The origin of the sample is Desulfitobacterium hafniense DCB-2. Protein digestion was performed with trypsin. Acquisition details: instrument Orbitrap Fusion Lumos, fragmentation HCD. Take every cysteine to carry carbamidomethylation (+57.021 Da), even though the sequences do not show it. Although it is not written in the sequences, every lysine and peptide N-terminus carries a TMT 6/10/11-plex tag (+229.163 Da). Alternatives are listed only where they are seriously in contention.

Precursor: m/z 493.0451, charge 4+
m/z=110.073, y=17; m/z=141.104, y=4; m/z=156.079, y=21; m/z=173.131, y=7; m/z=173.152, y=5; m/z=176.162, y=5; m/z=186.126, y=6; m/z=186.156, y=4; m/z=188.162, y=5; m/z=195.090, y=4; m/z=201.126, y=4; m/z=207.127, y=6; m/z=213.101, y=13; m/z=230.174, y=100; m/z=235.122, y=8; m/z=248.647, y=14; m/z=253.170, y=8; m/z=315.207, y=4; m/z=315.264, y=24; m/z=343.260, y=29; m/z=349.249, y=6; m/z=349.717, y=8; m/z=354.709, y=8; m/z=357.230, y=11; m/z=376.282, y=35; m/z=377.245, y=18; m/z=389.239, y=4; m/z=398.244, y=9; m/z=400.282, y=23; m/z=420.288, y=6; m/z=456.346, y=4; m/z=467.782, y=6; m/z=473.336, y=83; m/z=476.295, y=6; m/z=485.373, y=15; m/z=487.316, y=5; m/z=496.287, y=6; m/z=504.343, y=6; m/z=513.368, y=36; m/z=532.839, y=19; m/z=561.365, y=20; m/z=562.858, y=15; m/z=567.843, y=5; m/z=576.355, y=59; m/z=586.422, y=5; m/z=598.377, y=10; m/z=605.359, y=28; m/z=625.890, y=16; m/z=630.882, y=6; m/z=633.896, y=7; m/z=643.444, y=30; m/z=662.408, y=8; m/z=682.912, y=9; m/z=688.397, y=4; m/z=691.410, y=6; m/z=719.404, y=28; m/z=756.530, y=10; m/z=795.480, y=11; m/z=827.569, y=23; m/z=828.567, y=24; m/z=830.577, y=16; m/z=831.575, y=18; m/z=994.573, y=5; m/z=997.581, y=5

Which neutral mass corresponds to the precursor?
1968.151 Da, calculated as (m/z − 1.00728) × 4.

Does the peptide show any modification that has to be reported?
No.

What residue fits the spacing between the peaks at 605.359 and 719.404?
The gap is 114.045, which matches asparagine (N), residue mass 114.043.

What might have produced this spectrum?
- FDINVSLRPHGQK 99%

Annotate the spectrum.
- immonium H, 110.073
- tag ion, 230.174
- a1, 349.249
- y4(2+), 349.717
- SLR internal, 357.230
- y1, 376.282
- b1, 377.245
- y5(2+), 398.244
- y6-17(2+), 467.782
- y6(2+), 476.295
- y2-17, 487.316
- y2, 504.343
- y7(2+), 532.839
- y3, 561.365
- y8-17(2+), 567.843
- y8(2+), 576.355
- b3, 605.359
- y9(2+), 625.890
- y10(2+), 682.912
- a4, 691.410
- b4, 719.404
- y5, 795.480

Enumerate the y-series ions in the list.
y1, y2, y3, y4, y5, y6, y7, y8, y9 and y10.